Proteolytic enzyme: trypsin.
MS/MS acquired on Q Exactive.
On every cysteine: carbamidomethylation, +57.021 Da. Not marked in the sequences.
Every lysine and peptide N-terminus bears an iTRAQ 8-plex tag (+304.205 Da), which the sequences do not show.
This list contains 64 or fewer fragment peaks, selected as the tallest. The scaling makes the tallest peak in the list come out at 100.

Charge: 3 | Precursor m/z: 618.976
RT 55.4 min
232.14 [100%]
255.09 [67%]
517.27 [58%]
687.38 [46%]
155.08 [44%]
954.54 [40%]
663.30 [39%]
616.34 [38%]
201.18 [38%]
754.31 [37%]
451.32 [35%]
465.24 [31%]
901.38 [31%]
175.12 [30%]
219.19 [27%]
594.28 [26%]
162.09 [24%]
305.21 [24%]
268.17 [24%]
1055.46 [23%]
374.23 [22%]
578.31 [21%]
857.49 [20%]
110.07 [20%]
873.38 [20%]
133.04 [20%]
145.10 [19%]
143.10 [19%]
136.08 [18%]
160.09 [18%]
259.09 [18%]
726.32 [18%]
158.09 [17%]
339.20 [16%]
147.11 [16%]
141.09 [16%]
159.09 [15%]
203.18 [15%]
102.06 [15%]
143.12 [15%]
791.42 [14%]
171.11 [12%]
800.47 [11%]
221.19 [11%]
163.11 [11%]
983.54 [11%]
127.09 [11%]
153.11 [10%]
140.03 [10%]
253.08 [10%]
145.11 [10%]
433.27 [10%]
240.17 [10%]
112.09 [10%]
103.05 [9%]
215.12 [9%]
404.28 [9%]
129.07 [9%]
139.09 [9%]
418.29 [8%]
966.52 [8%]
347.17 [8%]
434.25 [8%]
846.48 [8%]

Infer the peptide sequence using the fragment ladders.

The neutral mass calculated from the precursor m/z 618.976 and charge 3+ is 1853.906 Da.

y ions read from the C-terminal end; the starting point is water plus a proton (19.018):
y1 175.12: +156.10 = R
y2 232.14: +57.02 = G
y3 347.17: +115.03 = D
y5 517.27: +170.10 = tentatively A + V, or G + L/I, order unknown
y6 616.34: +99.07 = V
y7 687.38: +71.04 = A
y8 800.47: +113.09 = L/I
y9 857.49: +57.02 = G
y10 954.54: +97.05 = P
Beyond the last y ion, up to the whole peptide (MH+): 900.37 = a gap, not read here

In the b series, reading runs from the N-terminus and begins at a proton (1.007):
b1 465.24: +464.23 = C(+57.02) with the terminal +304.21
b2 594.28: +129.04 = E
b3 754.31: +160.03 = C(+57.02)
b4 901.38: +147.07 = F
b6 1055.46: +154.08 = tentatively G + P, order unknown

These steps get as far as CECFPGLAV[170.10]DGR, leaving the gaps open. I and L are not distinguished.

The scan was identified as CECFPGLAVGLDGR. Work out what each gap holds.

- GL: calculated 170.106, observed 170.10
Total: 1853.907 Da calculated, 1853.906 Da from the precursor.

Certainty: secure, 99%
Identified fragments:
* 232.14 = y2
* 517.27 = y5
* 687.38 = y7
* 954.54 = y10
* 616.34 = y6
* 754.31 = b3
* 465.24 = b1
* 901.38 = b4
* 175.12 = y1
* 594.28 = b2
* 268.17 = int PGL
* 1055.46 = b6
* 857.49 = y9
* 873.38 = a4
* 133.04 = imm(C(cam))
* 726.32 = a3
* 158.09 = y1-NH3
* 339.20 = int PGLA
* 102.06 = imm(E)
* 800.47 = y8
* 112.09 = imm(R-NH3)
* 215.12 = y2-NH3
* 347.17 = y3